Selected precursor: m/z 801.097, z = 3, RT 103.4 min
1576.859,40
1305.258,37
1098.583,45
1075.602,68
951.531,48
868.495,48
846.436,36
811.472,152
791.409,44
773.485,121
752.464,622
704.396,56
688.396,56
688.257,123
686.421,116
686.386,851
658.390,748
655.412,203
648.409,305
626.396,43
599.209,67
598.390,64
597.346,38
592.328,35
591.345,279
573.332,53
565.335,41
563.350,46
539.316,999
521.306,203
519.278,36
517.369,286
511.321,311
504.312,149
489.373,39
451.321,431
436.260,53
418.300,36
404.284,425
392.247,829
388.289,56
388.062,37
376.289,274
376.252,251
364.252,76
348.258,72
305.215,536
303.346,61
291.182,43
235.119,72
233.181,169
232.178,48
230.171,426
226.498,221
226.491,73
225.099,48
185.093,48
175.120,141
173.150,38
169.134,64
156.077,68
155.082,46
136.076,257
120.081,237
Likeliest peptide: (tmtpro)-VLMYGTELDADHPGFK(tmtpro)
Match confidence: confident, 99%
Modified residues: a TMTpro tag on the N-terminus and a TMTpro tag on K16; Molecular formula: C97[13C]14H171N21[15N]4O31S; Share of listed intensity explained: 35%; Cleavages seen: 10 of 15; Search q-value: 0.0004; From protein: Tryptophan 5-hydroxylase 2 (Tph2, Q8CGU9); Position in protein: 163-178; Protein's organism: Rattus norvegicus; Precursor neutral mass: 2400.269 Da; Residues whose order the peaks leave open: T6-E7, L8-H12
Ion assignments: y4 at 752.464, tag ion at 305.215, y1 at 451.321, b1 at 404.284, b3 at 648.409, b2 at 517.369, a1 at 376.289, Y immonium at 136.076, F immonium at 120.081, y3 at 655.412, b4 at 811.472, y2 at 598.390, b5 at 868.495, b6-H2O at 951.531, b7 at 1098.583, y2-NH3^2 at 291.182, a2 at 489.373

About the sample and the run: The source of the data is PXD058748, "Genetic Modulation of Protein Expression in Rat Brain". Organism of origin: Rattus norvegicus. The sample: material: whole brain. Digestion enzyme: trypsin. These are HCD spectra acquired on Orbitrap Fusion.